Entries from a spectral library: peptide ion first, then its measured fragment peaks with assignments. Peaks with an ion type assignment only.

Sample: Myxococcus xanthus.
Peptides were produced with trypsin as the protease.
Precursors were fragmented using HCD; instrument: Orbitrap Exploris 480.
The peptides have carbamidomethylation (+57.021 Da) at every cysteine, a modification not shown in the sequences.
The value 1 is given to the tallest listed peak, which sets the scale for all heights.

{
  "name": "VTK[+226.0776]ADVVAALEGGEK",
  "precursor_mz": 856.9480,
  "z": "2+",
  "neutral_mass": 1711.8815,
  "peak_mz": [333.178, 390.200, 426.217, 519.237, 527.265, 537.286, 555.297, 626.333, 632.326, 640.314, 703.363, 723.353, 741.356, 748.373, 756.890, 774.398, 807.412, 822.417, 840.434, 847.944, 873.468, 921.493, 939.496, 972.532, 1081.562, 1087.561, 1158.599, 1512.775],
  "intensity": [0.07, 0.20, 0.10, 0.21, 0.07, 0.30, 0.33, 0.21, 0.18, 0.09, 0.24, 0.08, 0.14, 0.07, 0.69, 0.44, 0.45, 0.09, 0.18, 0.44, 0.46, 0.06, 0.08, 0.25, 0.07, 0.69, 1.00, 0.10],
  "assignment": ["y3", "y4", "K[+226.0776]A internal", "y5", "TK[+226.0776]A internal", "b3-H2O", "b3", "b4", "y6", "K[+226.0776]ADV internal", "y7", "b5-H2O", "b5", "y13-NH3 2+", "y13 2+", "y8", "y14 2+", "b6-H2O", "b6", "precursor-H2O 2+", "y9", "b7-H2O", "b7", "y10", "b9", "y11", "y12", "y13"]
}
Chance of being right: 90%

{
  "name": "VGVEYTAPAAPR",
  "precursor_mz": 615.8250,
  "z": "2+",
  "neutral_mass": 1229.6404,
  "peak_mz": [255.146, 256.167, 265.119, 272.172, 275.102, 286.140, 293.113, 311.172, 318.146, 326.182, 336.155, 343.209, 357.215, 367.199, 376.148, 385.209, 392.181, 394.159, 414.248, 414.726, 449.203, 479.243, 494.272, 511.299, 520.276, 528.781, 548.275, 557.288, 582.336, 606.819, 631.308, 649.327, 665.373, 683.383, 702.346, 828.437, 846.446, 957.476, 975.489, 1074.552, 1113.574, 1131.581],
  "intensity": [0.05, 0.20, 0.07, 0.13, 0.02, 0.18, 0.05, 0.02, 0.02, 0.02, 0.01, 0.03, 0.09, 0.03, 0.05, 0.15, 0.03, 0.02, 0.03, 0.02, 0.08, 0.02, 0.04, 1.00, 0.05, 0.01, 0.03, 0.04, 0.51, 0.05, 0.04, 0.01, 0.01, 0.94, 0.03, 0.04, 0.86, 0.10, 0.66, 0.03, 0.02, 0.16],
  "assignment": ["y2-NH3", "b3", "YT internal", "y2", "EY-H2O internal", "GVE internal", "EY internal", "APAA internal", "YTA-H2O internal", "y3-NH3", "YTA internal", "y3", "a4", "b4-H2O", "EYT-H2O internal", "b4", "VEY internal", "EYT internal", "y4", "y8-H2O 2+", "GVEY internal", "y9-H2O 2+", "y5-NH3", "y5", "a5", "y10-H2O 2+", "b5", "y11-H2O 2+", "y6", "precursor-H2O 2+", "b6-H2O", "b6", "y7-H2O", "y7", "b7-H2O", "y8-H2O", "y8", "y9-H2O", "y9", "y10", "y11-H2O", "y11"]
}
Chance of being right: 99%

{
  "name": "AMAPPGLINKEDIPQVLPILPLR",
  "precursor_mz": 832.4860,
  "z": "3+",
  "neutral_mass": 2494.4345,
  "peak_mz": [268.168, 274.122, 323.171, 325.187, 354.743, 365.218, 368.232, 385.257, 411.286, 438.272, 478.301, 498.343, 573.375, 610.315, 611.431, 638.340, 708.478, 741.445, 741.781, 821.562, 920.635, 1063.145, 1111.677, 1145.743, 1147.188, 1237.621, 1350.709],
  "intensity": [0.02, 0.05, 0.03, 0.19, 0.10, 0.02, 0.05, 0.08, 0.04, 0.09, 0.03, 0.05, 0.31, 0.03, 0.03, 0.05, 1.00, 0.19, 0.32, 0.24, 0.17, 0.06, 0.14, 0.31, 0.05, 0.04, 0.19],
  "assignment": ["PGL internal", "b3", "APPG internal", "PQV internal", "y6 2+", "PPGL internal", "y3-NH3", "y3", "y7 2+", "IPQV internal", "PPGLI internal", "y4", "y10 2+", "b12-H2O 2+", "y5", "b7", "y6", "y20 3+", "y20 3+ M+1", "y7", "y8", "y19 2+", "y20 2+", "y10", "y21 2+", "b12", "b13"]
}
Chance of being right: 99%

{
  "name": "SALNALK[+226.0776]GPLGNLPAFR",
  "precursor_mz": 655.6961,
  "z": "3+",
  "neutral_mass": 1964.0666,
  "peak_mz": [322.189, 369.180, 439.231, 457.243, 490.279, 492.786, 493.286, 521.298, 552.314, 553.304, 570.322, 603.362, 698.385, 717.411, 774.427, 887.513, 906.492, 924.498, 964.499, 981.522, 984.562, 1041.588],
  "intensity": [0.07, 0.08, 0.10, 0.26, 1.00, 0.19, 0.19, 0.13, 0.08, 0.08, 0.09, 0.18, 0.22, 0.28, 0.97, 0.21, 0.10, 0.11, 0.08, 0.14, 0.41, 0.61],
  "assignment": ["y2", "b4-NH3", "b5-H2O", "b5", "y4", "y9 2+", "y9 2+ M+1", "y10 2+", "b6-H2O", "b6-NH3", "b6", "y5", "y11 2+", "y6", "y7", "y8", "b7-H2O", "b7", "b8-NH3", "b8", "y9", "y10"]
}
Chance of being right: 90%

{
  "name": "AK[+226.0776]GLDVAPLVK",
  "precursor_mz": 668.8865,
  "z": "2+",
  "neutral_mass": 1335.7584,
  "peak_mz": [409.191, 426.218, 456.318, 483.239, 525.286, 527.355, 596.326, 626.423, 633.370, 711.347, 741.452, 810.420, 881.449, 911.557, 1091.583],
  "intensity": [0.12, 0.26, 0.54, 0.12, 0.16, 0.14, 0.06, 0.09, 0.15, 0.09, 0.20, 0.14, 0.25, 1.00, 0.08],
  "assignment": ["b2-NH3", "b2", "y4", "b3", "K[+226.0776]GL internal", "y5", "b4", "y6", "y10 2+", "b5", "y7", "b6", "b7", "y9", "b9"]
}
Chance of being right: 90%